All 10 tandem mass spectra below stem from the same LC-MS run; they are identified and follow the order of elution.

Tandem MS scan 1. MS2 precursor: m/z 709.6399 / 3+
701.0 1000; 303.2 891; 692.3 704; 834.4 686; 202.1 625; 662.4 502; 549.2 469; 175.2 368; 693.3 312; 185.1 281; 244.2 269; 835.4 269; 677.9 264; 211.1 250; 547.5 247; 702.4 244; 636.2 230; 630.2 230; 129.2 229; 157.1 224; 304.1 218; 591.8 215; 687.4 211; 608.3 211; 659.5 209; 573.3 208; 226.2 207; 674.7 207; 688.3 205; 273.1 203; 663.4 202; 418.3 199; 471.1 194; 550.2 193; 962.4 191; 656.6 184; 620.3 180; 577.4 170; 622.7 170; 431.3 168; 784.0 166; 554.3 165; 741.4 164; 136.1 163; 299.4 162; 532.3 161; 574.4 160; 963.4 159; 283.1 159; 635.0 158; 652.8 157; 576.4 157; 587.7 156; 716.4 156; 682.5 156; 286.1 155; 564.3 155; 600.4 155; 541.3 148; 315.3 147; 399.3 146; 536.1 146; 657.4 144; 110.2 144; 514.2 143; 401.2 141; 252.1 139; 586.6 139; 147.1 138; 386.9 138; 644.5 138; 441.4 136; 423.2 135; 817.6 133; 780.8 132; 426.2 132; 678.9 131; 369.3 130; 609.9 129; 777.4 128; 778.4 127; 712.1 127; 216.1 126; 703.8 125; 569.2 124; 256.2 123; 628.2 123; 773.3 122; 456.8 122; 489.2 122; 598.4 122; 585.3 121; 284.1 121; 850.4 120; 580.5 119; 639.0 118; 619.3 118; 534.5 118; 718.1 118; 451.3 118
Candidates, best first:
  SNASGASNTSSSNQGDIMDQR (confident)
Mods: none
Formula: C79H131N29O38S
Precursor mass error: +2.3 ppm
Residues whose order the peaks leave open: S1-N2, S4-N13
Peak annotations: y1 at 175.2, b2 at 202.1, b3 at 273.1, y2 at 303.2, y3-NH3 at 401.2, y3 at 418.3, y4-NH3 at 532.3, y4 at 549.2, y4 isotope at 550.2, y5 at 662.4, y5 isotope at 663.4, b9-NH3 at 773.3, y6 at 777.4, y7 at 834.4, y7 isotope at 835.4, y8 at 962.4

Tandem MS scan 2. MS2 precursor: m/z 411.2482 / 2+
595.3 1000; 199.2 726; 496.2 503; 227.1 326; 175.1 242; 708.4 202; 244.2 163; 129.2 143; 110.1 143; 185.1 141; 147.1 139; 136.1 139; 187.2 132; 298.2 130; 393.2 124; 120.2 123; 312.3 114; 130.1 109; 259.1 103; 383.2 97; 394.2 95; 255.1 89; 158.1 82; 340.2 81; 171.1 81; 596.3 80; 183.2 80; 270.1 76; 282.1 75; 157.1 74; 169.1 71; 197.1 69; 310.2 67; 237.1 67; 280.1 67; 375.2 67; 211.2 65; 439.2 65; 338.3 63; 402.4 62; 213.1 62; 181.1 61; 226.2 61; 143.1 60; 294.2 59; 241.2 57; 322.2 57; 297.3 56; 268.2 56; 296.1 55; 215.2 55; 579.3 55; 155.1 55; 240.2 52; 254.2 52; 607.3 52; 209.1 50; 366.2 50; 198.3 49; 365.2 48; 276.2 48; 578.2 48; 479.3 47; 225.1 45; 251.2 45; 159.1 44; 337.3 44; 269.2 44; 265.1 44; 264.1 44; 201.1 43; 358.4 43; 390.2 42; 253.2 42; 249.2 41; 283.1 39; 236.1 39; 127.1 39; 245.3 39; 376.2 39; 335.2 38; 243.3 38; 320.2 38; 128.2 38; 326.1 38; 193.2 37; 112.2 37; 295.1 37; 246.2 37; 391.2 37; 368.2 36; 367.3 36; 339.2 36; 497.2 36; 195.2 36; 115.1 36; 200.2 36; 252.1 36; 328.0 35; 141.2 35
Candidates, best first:
  LLVGYTR (confident)
Mods: none
Formula: C38H64N10O10
Precursor mass error: +1.4 ppm
Source protein: Uncharacterized protein (SPN3US_0115, G5DEK8)
Residues whose order the peaks leave open: none
Peak annotations: imm(Y) at 136.1, y1-H2O at 157.1, y1-NH3 at 158.1, y1 at 175.1, a2 at 199.2, b2-H2O at 209.1, b2 at 227.1, y2-NH3 at 259.1, y2 at 276.2, a3 or y5++ at 298.2, b4 at 383.2, y3 at 439.2, y4 at 496.2, y4 isotope at 497.2, y5-NH3 at 578.2, y5 at 595.3, y5 isotope at 596.3, y6 at 708.4

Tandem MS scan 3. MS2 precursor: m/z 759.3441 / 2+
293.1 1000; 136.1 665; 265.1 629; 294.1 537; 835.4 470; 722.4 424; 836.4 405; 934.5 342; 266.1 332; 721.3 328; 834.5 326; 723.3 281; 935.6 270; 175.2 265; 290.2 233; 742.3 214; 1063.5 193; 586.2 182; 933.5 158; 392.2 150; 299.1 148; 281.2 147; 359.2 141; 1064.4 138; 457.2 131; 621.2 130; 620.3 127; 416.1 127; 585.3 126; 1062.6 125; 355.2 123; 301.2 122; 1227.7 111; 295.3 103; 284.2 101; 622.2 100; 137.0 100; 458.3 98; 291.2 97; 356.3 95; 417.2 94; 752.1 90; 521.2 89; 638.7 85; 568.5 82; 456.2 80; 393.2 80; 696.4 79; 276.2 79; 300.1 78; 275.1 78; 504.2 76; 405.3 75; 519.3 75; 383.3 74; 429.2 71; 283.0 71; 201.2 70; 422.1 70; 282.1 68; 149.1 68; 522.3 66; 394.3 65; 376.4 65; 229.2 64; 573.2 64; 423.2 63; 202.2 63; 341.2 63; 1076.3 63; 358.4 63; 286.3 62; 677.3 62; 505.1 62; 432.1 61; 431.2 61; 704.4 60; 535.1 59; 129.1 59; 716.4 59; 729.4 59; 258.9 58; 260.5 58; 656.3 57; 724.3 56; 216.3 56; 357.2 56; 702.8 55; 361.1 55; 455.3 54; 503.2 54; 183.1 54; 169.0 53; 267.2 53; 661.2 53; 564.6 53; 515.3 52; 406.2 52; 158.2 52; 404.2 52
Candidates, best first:
  YEYEVITTNDDR (confident)
Mods: none
Formula: C65H96N16O26
Precursor mass error: +3.6 ppm
Source protein: Putative major capsid protein (SPN3US_0075, G5DEG8)
Residues whose order the peaks leave open: Y1-E2
Peak annotations: y1-NH3 at 158.2, y1 at 175.2, a2 at 265.1, b2-H2O at 275.1, y2 at 290.2, b2 at 293.1, y3 at 405.3, b3 at 456.2, y4 at 519.3, b4 at 585.3, y5 at 620.3, a5 at 656.3, y6-NH3 at 704.4, y6 at 721.3, y7 at 834.5, y8 at 933.5, y9 at 1062.6

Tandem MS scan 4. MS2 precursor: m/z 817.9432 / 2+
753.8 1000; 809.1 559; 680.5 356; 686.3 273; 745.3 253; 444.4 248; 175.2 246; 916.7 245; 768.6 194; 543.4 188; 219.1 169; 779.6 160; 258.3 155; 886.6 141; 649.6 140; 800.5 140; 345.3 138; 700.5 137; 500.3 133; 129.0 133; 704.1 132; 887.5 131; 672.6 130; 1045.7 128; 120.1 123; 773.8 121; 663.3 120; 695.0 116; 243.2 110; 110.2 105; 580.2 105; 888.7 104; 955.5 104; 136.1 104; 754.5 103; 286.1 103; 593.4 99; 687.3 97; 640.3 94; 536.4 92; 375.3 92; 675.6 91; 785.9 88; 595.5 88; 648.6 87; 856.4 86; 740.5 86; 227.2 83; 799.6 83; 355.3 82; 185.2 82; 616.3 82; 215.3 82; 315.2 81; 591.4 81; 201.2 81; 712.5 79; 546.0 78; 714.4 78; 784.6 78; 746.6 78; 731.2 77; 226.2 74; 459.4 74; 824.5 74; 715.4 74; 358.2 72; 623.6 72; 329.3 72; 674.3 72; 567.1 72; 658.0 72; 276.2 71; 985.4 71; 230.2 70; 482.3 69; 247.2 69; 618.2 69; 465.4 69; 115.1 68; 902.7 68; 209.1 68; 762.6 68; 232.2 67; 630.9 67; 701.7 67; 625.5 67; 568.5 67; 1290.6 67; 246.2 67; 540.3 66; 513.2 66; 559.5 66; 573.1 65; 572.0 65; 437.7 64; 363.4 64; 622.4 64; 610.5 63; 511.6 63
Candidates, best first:
  VFQNTEHVHVVGLR (confident)
Mods: none
Formula: C73H115N23O20
Precursor mass error: +1.8 ppm
Residues whose order the peaks leave open: N4-T5, G12-L13
Peak annotations: imm(H) at 110.2, imm(F) at 120.1, y1 at 175.2, b2-NH3 at 230.2, b2 at 247.2, y3 at 345.3, b3-NH3 at 358.2, b3 at 375.3, y4 at 444.4, y5 at 543.4, y11++ at 630.9, y6 at 680.5, y12++ at 695.0, y13++ at 768.6, y7 at 779.6, precursor-H2O++ at 809.1, b7 at 856.4, y8 at 916.7, b8 at 955.5, y9 at 1045.7

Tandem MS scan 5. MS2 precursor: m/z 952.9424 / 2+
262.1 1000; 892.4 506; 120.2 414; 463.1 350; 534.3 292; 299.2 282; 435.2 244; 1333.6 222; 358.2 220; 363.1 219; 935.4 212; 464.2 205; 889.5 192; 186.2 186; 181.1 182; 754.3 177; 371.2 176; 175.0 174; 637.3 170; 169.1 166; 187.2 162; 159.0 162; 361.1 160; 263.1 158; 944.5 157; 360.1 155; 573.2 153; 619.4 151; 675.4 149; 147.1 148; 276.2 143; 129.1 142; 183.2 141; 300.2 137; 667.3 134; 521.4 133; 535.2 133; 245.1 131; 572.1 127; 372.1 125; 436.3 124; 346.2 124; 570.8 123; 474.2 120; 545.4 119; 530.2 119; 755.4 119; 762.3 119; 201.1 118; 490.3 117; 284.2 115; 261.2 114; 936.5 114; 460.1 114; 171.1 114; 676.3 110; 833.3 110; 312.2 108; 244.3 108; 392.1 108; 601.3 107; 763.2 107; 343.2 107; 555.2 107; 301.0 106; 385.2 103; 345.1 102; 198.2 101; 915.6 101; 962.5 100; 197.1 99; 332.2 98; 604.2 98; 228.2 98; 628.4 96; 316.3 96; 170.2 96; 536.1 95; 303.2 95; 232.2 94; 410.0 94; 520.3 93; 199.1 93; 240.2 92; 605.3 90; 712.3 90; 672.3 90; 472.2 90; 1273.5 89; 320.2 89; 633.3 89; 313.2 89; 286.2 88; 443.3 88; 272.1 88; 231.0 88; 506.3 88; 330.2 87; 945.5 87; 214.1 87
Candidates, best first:
  NM(+15.99)TPLPAMAEASANVDEK (confident)
Mods: oxidation on M2
Formula: C78H129N21O30S2
Precursor mass error: +2.5 ppm
Residues whose order the peaks leave open: N1-M2, P6-A9, V15-D16
Peak annotations: y1-H2O at 129.1, y1 at 147.1, b2-NH3 at 245.1, b2 at 262.1, y2 at 276.2, b3-H2O at 345.1, b3-NH3 at 346.2, b3 at 363.1, b4 at 460.1, y4 at 490.3, b5-H2O at 555.2, b5 at 573.2, y5 at 604.2, y6 at 675.4, y7 at 762.3, y8 at 833.3, y9 at 962.5

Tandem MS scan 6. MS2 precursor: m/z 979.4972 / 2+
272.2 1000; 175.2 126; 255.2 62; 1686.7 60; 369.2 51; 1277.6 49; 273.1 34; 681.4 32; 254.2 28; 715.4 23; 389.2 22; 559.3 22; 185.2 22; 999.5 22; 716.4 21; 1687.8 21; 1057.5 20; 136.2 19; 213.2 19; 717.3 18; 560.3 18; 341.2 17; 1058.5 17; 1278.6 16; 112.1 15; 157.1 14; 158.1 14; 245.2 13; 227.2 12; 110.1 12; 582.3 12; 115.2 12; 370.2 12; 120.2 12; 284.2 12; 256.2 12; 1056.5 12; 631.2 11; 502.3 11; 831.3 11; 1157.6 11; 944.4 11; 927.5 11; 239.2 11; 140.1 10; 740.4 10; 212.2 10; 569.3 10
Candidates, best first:
  IVRPGYAIEYDFFDPR (probable)
Mods: none
Formula: C93H132N22O25
Precursor mass error: +3.3 ppm
Residues whose order the peaks leave open: I1-E9, Y10-D11, F12-D14
Peak annotations: y1 at 175.2, a2 at 185.2, y2-H2O at 254.2, y2-NH3 at 255.2, y2 at 272.2, y5 at 681.4, b9 at 999.5, b11 at 1277.6, b11 isotope at 1278.6, b14 at 1686.7, b14 isotope at 1687.8

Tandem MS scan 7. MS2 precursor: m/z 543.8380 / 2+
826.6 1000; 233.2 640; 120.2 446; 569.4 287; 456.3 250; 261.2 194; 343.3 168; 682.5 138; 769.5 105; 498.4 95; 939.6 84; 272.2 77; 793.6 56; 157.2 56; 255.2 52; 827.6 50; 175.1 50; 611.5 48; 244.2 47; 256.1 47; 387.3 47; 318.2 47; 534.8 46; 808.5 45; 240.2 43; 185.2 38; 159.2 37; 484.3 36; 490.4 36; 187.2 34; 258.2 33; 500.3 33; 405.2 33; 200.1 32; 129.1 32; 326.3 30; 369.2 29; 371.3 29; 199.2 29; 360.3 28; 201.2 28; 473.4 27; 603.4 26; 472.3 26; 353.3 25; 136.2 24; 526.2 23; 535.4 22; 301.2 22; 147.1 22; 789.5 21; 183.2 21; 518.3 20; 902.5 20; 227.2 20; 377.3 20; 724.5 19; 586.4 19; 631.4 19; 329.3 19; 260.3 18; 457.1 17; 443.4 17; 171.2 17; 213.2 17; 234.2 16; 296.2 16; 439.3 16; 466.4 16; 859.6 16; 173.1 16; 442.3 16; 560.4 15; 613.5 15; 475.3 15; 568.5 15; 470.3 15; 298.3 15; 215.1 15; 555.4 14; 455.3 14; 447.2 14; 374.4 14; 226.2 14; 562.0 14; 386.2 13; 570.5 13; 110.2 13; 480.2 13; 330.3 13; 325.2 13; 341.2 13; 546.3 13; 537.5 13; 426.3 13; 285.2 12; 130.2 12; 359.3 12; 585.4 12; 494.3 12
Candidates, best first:
  FLGSLLIAPR (confident)
Mods: none
Formula: C52H87N13O12
Precursor mass error: +1.6 ppm
Residues whose order the peaks leave open: none
Peak annotations: y1-H2O at 157.2, y1 at 175.1, a2 at 233.2, y2-NH3 at 255.2, b2 at 261.2, y2 at 272.2, b3 at 318.2, y3-NH3 at 326.3, y3 at 343.3, b4-H2O at 387.3, b4 at 405.2, y4 at 456.3, y4 isotope at 457.1, b5-H2O at 500.3, b5 at 518.3, y5 at 569.4, y5 isotope at 570.5, a6 at 603.4, y6 at 682.5, y7 at 769.5, y8-H2O at 808.5, y8 at 826.6, y8 isotope at 827.6, y9 at 939.6

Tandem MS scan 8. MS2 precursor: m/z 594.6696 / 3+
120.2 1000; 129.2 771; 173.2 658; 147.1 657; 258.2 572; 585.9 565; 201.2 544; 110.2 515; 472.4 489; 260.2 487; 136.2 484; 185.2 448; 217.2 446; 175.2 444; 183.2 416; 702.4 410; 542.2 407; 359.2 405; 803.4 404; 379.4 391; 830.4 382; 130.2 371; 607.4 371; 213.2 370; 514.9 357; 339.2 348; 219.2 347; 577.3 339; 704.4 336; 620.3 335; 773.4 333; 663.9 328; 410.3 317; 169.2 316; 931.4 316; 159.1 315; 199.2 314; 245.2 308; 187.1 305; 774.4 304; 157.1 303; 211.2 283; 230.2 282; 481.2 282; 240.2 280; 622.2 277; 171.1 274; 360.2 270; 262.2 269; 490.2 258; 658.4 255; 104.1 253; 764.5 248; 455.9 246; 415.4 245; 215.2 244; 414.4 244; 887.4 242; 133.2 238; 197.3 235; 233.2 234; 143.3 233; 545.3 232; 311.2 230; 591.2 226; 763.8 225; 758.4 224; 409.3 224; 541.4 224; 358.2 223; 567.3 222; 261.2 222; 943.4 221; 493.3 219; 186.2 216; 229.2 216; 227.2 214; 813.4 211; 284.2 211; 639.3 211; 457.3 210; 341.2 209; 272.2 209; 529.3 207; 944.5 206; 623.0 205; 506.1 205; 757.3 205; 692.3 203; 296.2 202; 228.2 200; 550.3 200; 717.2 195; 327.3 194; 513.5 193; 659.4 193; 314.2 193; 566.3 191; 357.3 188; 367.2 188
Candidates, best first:
  VGVTVLMATHDIGLISR (confident)
Mods: none
Formula: C78H136N22O23S
Precursor mass error: +0.0 ppm
Residues whose order the peaks leave open: V1-G2, A8-T9, G13-L14
Peak annotations: imm(M) at 104.1, imm(H) at 110.2, a2 at 129.2, b2 at 157.1, y1 at 175.2, y2 at 262.2, b4 at 357.3, y3-NH3 at 358.2, y8++ at 455.9, y10++ at 542.2, y5 at 545.3, y11++ at 607.4, y6 at 658.4, y12++ at 663.9, b14++ at 704.4, y14++ at 763.8, y7 at 773.4, y15++ at 813.4

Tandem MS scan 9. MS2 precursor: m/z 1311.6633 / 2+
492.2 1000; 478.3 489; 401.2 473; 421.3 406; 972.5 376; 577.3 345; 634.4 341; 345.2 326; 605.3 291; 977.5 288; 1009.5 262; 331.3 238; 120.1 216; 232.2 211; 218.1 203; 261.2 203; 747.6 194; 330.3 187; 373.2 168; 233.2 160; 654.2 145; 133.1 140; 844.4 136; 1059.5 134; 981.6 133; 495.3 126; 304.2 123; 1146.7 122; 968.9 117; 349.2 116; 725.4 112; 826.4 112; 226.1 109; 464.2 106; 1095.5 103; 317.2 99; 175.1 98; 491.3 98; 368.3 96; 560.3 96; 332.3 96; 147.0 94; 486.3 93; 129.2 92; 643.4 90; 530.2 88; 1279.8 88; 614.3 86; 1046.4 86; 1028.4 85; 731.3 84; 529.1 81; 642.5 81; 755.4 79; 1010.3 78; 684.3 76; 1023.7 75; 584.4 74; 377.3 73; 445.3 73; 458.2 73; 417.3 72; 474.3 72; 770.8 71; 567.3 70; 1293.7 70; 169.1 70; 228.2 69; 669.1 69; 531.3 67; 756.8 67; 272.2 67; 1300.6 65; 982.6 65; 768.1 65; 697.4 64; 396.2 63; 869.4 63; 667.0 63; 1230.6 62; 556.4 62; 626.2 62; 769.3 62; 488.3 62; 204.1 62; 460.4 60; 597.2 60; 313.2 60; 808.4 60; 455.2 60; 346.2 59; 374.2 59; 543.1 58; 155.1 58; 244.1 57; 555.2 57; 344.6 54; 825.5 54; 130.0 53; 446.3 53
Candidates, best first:
  FLC(+57.02)AIPAAHNYAM(+15.99)SSPGALGVFLAK (confident)
Mods: carbamidomethylation on C3 and oxidation on M13
Formula: C120H184N30O32S2
Precursor mass error: -0.5 ppm
Residues whose order the peaks leave open: F1-L2, P6-A8, Y11-A12, P16-A18
Peak annotations: y1 at 147.0, y2 at 218.1, b2-NH3 at 244.1, b2 at 261.2, y3-H2O at 313.2, y3 at 331.3, b3 at 421.3, a4 at 464.2, b4-H2O at 474.3, y4 at 478.3, b4 at 492.2, y5-NH3 at 560.3, y5 at 577.3, b5 at 605.3, y6 at 634.4, b6-H2O at 684.3, y7 at 747.6, b7-H2O at 755.4, b8-H2O at 826.4, b8 at 844.4, y10 at 972.5, b9 at 981.6, b9 isotope at 982.6, y20++ at 1009.5, y11 at 1059.5, b10 at 1095.5, y12 at 1146.7, a11 at 1230.6, y13 at 1293.7

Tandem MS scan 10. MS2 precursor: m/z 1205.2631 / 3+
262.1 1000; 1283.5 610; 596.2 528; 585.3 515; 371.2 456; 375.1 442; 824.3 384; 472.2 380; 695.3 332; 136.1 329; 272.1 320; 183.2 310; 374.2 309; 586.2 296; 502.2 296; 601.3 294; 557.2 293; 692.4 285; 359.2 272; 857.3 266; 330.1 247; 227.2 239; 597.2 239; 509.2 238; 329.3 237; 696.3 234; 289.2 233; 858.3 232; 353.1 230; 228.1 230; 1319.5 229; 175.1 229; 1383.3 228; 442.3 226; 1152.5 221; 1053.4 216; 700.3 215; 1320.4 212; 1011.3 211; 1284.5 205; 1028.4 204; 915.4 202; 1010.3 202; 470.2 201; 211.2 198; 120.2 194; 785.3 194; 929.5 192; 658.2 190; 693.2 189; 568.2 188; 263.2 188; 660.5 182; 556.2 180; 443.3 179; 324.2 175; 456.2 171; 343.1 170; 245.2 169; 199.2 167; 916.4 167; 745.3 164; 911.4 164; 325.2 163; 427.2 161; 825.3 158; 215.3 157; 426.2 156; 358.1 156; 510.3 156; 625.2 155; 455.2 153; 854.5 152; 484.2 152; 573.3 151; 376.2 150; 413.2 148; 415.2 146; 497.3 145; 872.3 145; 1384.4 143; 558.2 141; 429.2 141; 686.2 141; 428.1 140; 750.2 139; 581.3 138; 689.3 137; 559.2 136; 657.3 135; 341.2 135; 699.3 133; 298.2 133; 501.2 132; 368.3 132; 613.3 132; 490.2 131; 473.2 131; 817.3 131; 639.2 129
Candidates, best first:
  FNLPIPTATGGATQSGYLTLNLPEM(+15.99)WEVSGYNR (probable)
Mods: oxidation on M25
Formula: C162H245N41O51S
Precursor mass error: +3.2 ppm
Residues whose order the peaks leave open: F1-N2, P6-A8, T9-L22, P23-M25, G30-Y31
Peak annotations: imm(Y) at 136.1, y1 at 175.1, b2 at 262.1, y2-NH3 at 272.1, y2 at 289.2, b3-NH3 at 358.1, b3 at 375.1, b3 isotope at 376.2, b4 at 472.2, b4 isotope at 473.2, y4 at 509.2, b5 at 585.3, y5 at 596.2, y5 isotope at 597.2, y11++ at 692.4, y6 at 695.3, y7 at 824.3, y7 isotope at 825.3, b8 at 854.5, y8 at 1010.3

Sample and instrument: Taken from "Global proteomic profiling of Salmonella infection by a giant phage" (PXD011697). The sample analysed here came from Salmonella phage SPN3US. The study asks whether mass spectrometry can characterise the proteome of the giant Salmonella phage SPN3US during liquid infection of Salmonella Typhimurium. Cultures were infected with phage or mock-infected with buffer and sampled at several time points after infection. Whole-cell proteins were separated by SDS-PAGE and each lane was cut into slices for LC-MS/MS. Sample details: material: cells; medium: M9CA medium with glucose. Peptides were generated by digestion with trypsin. MS/MS acquired on Orbitrap Fusion Lumos. Fragment m/z values are accurate only to about 0.5.